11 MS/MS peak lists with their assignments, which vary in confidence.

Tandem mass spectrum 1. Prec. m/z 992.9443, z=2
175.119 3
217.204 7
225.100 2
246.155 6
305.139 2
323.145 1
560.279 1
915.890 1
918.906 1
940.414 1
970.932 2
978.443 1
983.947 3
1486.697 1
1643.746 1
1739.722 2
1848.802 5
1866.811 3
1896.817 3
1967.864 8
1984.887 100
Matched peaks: nothing assigned
First choice: unknown

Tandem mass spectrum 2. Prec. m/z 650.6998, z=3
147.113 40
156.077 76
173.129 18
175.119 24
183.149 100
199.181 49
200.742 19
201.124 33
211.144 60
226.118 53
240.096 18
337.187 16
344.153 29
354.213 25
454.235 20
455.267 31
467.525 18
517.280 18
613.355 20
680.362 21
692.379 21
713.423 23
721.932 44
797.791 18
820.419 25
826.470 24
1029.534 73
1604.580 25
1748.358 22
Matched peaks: nothing assigned
First choice: not identified

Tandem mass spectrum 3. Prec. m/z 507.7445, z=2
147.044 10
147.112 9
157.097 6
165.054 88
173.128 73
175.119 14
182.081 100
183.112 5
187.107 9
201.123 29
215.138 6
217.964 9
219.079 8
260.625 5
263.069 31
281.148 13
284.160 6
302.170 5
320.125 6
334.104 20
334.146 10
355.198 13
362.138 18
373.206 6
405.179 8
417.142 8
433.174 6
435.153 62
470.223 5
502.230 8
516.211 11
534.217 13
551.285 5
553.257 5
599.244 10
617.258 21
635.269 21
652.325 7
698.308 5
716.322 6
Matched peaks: nothing assigned
First choice: not identified

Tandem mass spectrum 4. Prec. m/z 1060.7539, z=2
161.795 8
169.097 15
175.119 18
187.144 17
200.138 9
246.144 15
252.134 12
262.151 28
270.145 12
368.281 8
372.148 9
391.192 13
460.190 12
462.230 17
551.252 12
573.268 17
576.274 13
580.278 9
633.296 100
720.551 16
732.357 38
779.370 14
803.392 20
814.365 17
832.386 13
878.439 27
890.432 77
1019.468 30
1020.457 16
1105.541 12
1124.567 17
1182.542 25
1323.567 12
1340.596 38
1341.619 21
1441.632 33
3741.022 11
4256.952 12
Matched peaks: nothing assigned
First choice: not identified

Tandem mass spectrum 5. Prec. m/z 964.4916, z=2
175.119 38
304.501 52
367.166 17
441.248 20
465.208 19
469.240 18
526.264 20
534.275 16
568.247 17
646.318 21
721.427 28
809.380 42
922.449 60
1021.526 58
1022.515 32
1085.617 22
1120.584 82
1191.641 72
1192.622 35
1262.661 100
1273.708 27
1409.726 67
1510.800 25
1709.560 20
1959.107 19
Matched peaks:
mz,ion
1262.661,y_11
1120.584,y_9
1191.641,y_10
1409.726,y_12
922.449,y_7
1021.526,y_8
809.380,y_6
175.119,y_1
1510.800,b_15
646.318,y_5
First choice: GSTTATFAAVVLYVENER (secure, 99%)
Formula: C85H134N22O29
Explained intensity: 61%

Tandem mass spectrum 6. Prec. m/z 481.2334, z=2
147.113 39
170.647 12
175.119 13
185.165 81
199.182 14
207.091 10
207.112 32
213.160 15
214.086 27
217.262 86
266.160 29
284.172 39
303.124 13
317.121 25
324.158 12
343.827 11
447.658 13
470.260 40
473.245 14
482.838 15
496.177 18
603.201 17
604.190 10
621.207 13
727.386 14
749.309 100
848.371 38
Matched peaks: nothing assigned
First choice: not identified

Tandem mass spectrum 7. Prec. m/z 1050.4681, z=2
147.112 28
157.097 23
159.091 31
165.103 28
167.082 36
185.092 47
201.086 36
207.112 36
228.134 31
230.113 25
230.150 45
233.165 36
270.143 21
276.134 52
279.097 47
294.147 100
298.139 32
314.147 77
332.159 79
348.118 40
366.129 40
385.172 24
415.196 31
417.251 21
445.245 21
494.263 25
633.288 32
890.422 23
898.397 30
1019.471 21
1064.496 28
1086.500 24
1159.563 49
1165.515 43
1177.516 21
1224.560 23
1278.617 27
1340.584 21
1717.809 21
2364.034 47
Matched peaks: nothing assigned
First choice: none found

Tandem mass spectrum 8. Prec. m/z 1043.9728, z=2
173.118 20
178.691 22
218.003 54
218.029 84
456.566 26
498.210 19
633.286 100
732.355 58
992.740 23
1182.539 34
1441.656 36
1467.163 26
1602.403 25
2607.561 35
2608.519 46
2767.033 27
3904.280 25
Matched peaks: nothing assigned
First choice: not identified

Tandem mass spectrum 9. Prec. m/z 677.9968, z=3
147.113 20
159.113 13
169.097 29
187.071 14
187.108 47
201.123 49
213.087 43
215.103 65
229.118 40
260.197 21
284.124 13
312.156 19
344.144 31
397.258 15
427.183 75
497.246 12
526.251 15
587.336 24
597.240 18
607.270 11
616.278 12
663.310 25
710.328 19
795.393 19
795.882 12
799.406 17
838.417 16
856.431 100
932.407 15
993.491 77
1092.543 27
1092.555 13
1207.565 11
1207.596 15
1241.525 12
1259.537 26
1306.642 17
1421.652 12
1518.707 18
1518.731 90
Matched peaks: nothing assigned
First choice: no reliable match

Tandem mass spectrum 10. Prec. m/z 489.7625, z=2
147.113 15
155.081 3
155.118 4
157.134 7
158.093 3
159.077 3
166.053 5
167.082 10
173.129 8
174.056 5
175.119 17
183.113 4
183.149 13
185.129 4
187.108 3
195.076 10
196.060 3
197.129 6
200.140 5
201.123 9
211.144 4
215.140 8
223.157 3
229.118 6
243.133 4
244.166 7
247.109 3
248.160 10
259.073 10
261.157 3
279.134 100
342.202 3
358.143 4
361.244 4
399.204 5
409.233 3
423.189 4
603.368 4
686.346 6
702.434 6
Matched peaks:
mz,ion
147.113,y_1
259.073,b_2-H2O
248.160,y_2
702.434,y_6
358.143,b_3-H2O
603.368,y_5
361.244,y_3
First choice: EM[+15.9949]VEIITK (probable, 90%)
Formula: C42H75N9O15S
Explained intensity: 16%

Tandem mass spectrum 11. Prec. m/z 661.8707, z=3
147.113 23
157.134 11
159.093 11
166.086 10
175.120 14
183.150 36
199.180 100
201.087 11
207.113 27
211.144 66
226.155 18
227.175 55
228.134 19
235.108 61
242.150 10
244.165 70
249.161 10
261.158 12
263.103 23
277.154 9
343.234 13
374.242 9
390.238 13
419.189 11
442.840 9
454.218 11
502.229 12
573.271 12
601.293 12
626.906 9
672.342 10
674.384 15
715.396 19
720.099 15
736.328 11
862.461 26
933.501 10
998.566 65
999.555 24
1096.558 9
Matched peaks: nothing assigned
First choice: no peptide assigned

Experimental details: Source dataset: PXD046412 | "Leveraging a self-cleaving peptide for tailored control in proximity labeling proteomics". The sample was taken from Homo sapiens. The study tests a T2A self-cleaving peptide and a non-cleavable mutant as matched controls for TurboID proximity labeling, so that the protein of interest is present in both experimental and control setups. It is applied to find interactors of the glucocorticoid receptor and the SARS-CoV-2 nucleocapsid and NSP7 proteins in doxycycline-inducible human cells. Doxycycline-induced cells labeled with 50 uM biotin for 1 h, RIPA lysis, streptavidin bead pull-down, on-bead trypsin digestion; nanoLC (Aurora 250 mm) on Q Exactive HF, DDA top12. Proteolysis: trypsin. Acquisition instrument: Q Exactive HF. Fragments with a clear isotope pattern were recalculated as singly charged ions.